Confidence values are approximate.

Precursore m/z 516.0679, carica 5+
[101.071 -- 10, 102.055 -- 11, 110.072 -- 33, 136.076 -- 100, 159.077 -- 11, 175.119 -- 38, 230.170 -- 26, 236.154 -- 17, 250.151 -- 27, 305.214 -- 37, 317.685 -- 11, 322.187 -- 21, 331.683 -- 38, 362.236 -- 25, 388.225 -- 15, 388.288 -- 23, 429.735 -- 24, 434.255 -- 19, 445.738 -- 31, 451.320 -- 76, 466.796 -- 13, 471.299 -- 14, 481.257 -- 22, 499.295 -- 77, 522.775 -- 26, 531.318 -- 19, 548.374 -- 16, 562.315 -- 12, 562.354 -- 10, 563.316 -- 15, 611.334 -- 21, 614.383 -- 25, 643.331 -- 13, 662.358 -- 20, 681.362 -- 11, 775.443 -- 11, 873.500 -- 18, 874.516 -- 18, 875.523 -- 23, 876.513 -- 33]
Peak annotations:
175.119  y1+ +R
563.316  y6++
643.331  y7++ +C(cam)
362.236  b1+ +(tmtpro)-G
499.295  b2+ +H
250.151  b2++
662.358  b3+ +Y
331.683  b3++
775.443  b4+ +L
388.225  b4++
445.738  b5++ +N(deam)
481.257  b6++ +A
531.318  y6-CH4SO++
611.334  y7-CH4SO++
522.775  b7-H2O++
471.299  a2+
159.077  internal GT
102.055  E immonium
110.072  H immonium
136.076  Y immonium
305.214  tag ion
Assignment: (tmtpro)-GHYLN(deam)ATAGTC(cam)EEM(ox)IK(tmtpro)R
Probability: 0.50
Lower-ranked matches: (tmtpro)-GHYLN(deam)ATAGTC(cam)EEM(ox)LK(tmtpro)R, 0.50
Leucine and isoleucine cannot be told apart here.
Observed mass: 2575.303 Da

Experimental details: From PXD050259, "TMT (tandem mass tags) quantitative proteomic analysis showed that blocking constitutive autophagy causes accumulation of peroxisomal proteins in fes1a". The sample under study is from Arabidopsis thaliana. The sample: material: seedlings; medium: MS solid medium. The enzyme used for digestion was trypsin. Instrument: Q Exactive HF; fragmentation: HCD.